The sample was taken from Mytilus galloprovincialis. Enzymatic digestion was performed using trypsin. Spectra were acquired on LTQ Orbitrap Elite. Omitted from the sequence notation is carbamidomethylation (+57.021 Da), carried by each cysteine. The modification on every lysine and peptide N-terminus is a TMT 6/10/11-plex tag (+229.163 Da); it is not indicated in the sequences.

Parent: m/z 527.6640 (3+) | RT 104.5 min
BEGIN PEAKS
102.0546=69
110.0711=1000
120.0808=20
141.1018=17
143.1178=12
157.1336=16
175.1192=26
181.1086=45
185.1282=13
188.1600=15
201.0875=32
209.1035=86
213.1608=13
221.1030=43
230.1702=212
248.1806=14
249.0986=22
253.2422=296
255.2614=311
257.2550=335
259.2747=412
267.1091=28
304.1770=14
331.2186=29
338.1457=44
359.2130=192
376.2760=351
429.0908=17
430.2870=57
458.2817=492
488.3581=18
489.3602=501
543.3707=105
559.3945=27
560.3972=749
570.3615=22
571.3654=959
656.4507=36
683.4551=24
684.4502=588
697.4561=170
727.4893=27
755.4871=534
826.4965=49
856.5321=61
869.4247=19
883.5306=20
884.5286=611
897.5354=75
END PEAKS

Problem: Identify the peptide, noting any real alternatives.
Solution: EVIIAEHALK
ID confidence: 0.99
Other possibilities: none

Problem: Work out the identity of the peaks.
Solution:
| m/z | ion |
|---|---|
| 102.05 | immonium E |
| 110.07 | immonium H |
| 157.13 | int IA-CO |
| 181.11 | int HA-CO |
| 185.13 | int IA |
| 201.09 | int AE |
| 209.10 | int HA |
| 213.16 | int VI |
| 230.17 | tag ion |
| 249.10 | int EH-H2O |
| 267.11 | int EH |
| 331.22 | a1 |
| 338.15 | int AEH |
| 359.21 | b1 |
| 376.28 | y1 |
| 430.29 | a2 |
| 458.28 | b2 |
| 489.36 | y2 |
| 543.37 | a3 |
| 560.40 | y3 |
| 571.37 | b3 |
| 656.45 | a4 |
| 684.45 | b4 |
| 697.46 | y4 |
| 727.49 | a5 |
| 755.49 | b5 |
| 826.50 | y5 |
| 856.53 | a6 |
| 884.53 | b6 |
| 897.54 | y6 |

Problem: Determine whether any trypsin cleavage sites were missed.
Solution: No, none.

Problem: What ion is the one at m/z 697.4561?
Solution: The annotation at m/z 697.4561 is y4, which stands for the last 4 residues (HALK), charge 1+.